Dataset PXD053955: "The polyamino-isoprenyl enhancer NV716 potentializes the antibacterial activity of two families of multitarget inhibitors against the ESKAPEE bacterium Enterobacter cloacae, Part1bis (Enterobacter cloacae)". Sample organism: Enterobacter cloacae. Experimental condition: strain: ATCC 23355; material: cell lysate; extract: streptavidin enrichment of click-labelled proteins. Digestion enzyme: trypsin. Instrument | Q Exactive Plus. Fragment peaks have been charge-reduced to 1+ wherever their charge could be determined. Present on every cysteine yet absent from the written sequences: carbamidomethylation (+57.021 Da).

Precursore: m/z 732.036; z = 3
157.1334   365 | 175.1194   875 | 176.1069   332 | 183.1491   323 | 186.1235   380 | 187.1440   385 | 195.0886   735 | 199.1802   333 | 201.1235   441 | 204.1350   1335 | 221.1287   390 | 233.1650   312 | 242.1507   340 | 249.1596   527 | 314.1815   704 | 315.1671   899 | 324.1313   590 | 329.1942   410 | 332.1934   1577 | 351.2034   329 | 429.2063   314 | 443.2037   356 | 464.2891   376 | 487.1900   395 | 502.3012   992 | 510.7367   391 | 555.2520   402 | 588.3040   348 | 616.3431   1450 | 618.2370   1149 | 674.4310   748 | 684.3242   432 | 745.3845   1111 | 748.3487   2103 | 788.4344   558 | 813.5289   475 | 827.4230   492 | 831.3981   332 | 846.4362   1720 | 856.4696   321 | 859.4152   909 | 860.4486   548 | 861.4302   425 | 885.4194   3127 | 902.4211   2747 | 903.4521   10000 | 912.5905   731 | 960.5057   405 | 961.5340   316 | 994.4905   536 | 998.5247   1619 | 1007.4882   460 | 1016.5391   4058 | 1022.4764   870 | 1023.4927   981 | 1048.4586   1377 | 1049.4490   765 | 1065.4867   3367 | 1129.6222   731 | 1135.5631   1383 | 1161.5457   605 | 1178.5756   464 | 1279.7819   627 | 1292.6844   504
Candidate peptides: {"GHEYMLK[Carbamyl]YLLGTENGIQGK": "highly likely, 90%"}
Theoretical neutral mass: 2193.0888 Da
Explained intensity: 62%
Bond coverage: 14 of 18
Observed mass: 2193.086 Da
Annotated peaks: 186.1235 [y2-H2O+] | 195.0886 [b2+] | 204.1350 [y2+] | 242.1507 [IQ internal] | 314.1815 [y3-H2O+] | 315.1671 [y3-NH3+] | 324.1313 [b3+] | 332.1934 [y3+] | 443.2037 [b7-NH3++] | 487.1900 [b4+] | 502.3012 [y5+] | 616.3431 [y6+] | 618.2370 [b5+] | 745.3845 [y7+] | 846.4362 [y8+] | 902.4211 [b7+] | 903.4521 [y9+] | 998.5247 [y10-H2O+] | 1016.5391 [y10+] | 1048.4586 [b8-NH3+] | 1065.4867 [b8+] | 1129.6222 [y11+] | 1161.5457 [b9-NH3+] | 1178.5756 [b9+] | 1292.6844 [y12+]